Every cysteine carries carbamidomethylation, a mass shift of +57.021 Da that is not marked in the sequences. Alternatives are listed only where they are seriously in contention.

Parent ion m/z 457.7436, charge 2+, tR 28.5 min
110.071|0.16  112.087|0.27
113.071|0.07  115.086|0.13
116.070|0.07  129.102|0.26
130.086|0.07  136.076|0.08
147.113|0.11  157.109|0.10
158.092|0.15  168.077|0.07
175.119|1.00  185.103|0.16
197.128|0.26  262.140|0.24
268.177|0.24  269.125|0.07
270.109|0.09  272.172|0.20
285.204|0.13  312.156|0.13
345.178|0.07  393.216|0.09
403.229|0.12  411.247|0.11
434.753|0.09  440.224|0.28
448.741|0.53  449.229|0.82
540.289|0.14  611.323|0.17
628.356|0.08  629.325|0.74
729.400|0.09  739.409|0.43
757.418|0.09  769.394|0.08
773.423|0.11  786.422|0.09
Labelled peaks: 175.119 = y_1; 272.172 = y_2; 628.356 = y_5; 729.400 = y_6; 786.422 = y_7; 157.109 = y_1-H2O; 411.247 = y_3-NH3; 540.289 = y_4-NH3; 611.323 = y_5-NH3; 769.394 = y_7-NH3; 168.077 = b_2-H2O; 269.125 = b_3-H2O; 270.109 = b_3-NH3; 158.092 = a_2; 448.741 = parent-H2O++; 449.229 = parent-NH3++; 112.087 = immonium R-NH3
Candidates, best first:
1) QGTAERPR | 0.99
Chemical formula: C36H63N15O13 | Calculated mass: 913.4730 Da | Precursor error: -0.4 ppm | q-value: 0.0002 | From protein: Large ribosomal subunit protein uL18 (rplR, A0A857DGK0) | Taxon: Dehalobacter restrictus | Precursor neutral mass: 913.473 Da | Cleavage: one end was not made by the enzyme | Order not shown by the fragments: A4-R6

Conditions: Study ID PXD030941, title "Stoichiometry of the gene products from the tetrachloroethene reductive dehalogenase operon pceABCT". The sample originates from Dehalobacter restrictus. Protein digestion was performed with trypsin. The spectra come from Orbitrap Exploris 480, and fragmentation was by HCD.